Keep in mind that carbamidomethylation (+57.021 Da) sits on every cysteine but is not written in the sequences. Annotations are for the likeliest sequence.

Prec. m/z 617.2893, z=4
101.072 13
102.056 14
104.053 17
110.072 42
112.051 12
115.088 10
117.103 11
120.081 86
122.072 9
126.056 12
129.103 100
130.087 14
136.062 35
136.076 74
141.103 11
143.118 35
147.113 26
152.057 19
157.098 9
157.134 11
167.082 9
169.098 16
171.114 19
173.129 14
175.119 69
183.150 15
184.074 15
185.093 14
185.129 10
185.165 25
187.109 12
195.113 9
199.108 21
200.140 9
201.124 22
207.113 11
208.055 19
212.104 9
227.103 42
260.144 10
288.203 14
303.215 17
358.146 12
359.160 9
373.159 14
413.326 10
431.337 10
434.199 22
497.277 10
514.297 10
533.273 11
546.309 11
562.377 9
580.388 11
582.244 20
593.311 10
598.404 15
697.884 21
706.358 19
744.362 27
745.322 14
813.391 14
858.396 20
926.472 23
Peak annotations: 175.119 [y1 +R], 434.199 [y4 +GSD], 533.273 [y5 +V], 744.362 [y7 +PN], 582.244 [b5], 745.322 [b6 +Y], 373.159 [b6²⁺], 858.396 [b7 +I], 813.391 [y8-H3PO4], 926.472 [y9-H3PO4], 593.311 [y11-H3PO4²⁺], 706.358 [y13-H3PO4²⁺], 358.146 [internal-PEM], 102.056 [imm E], 104.053 [imm M], 110.072 [imm H], 136.076 [imm Y]
Sequence: VCANHYIVPEMKLS(ph)PNVGSDR, 98%
Protein match: Ran-specific GTPase-activating protein 1 (NCU00443, U9W553)
Residues: 160-180
Protein's organism: Neurospora crassa
Residues whose order the peaks leave open: V1-H5, V8-S14, P15-N16, G18-D20

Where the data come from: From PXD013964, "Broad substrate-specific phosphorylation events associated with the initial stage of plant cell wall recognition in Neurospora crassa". The analysed material came from Neurospora crassa. Recorded for this sample: strain: FGSC 2489; genotype: wild type; medium: Vogel's salts, pre-grown on 2% sucrose; treatment: D-xylose; dose: 2 mM; time: 2 minute; extract: IMAC phosphopeptide enrichment. The sample was digested using trypsin. Instrument used: Q Exactive.